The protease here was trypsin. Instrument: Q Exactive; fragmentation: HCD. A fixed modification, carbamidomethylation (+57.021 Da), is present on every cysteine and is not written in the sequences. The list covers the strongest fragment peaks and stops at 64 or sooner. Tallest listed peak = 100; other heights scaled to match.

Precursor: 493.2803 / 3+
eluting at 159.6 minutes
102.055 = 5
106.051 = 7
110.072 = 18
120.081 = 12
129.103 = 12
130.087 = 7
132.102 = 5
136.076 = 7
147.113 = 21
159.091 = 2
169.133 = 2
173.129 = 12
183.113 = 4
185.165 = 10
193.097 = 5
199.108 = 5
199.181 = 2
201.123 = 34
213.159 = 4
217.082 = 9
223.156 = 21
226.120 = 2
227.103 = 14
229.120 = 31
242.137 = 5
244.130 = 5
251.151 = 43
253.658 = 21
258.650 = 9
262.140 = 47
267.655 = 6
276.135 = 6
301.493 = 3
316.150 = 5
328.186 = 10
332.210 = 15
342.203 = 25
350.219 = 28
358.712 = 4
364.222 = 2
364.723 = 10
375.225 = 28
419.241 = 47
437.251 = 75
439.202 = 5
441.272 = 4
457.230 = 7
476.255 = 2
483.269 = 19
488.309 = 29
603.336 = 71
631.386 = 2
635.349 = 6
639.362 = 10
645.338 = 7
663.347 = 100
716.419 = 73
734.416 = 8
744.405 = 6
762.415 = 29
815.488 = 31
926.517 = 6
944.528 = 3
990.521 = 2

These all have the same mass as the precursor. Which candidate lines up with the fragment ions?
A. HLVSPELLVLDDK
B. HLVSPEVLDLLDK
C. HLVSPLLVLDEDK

(B)

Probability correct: 99%
Peaks accounted for: 102.055 [imm. E], 110.072 [imm. H], 129.103 [y1-H2O], 130.087 [y1-NH3], 147.113 [y1], 185.165 [LV-CO internal], 199.108 [PE-CO internal], 201.123 [EV-CO internal], 213.159 [LV internal], 223.156 [a2], 227.103 [PE internal], 229.120 [EV internal], 244.130 [y2-H2O], 251.151 [b2], 258.650 [b5-H2O(2+)], 262.140 [y2], 267.655 [b5(2+)], 328.186 [VLD internal], 332.210 [b3-H2O], 342.203 [EVL internal], 350.219 [b3], 358.712 [y6(2+)], 375.225 [y3], 419.241 [b4-H2O], 437.251 [b4], 441.272 [VLDL internal], 457.230 [EVLD internal], 488.309 [y4], 603.336 [y5], 635.349 [a6], 645.338 [b6-H2O], 663.347 [b6], 716.419 [y6], 734.416 [a7], 744.405 [b7-H2O], 762.415 [b7], 815.488 [y7], 926.517 [y8-H2O], 944.528 [y8], 990.521 [b9]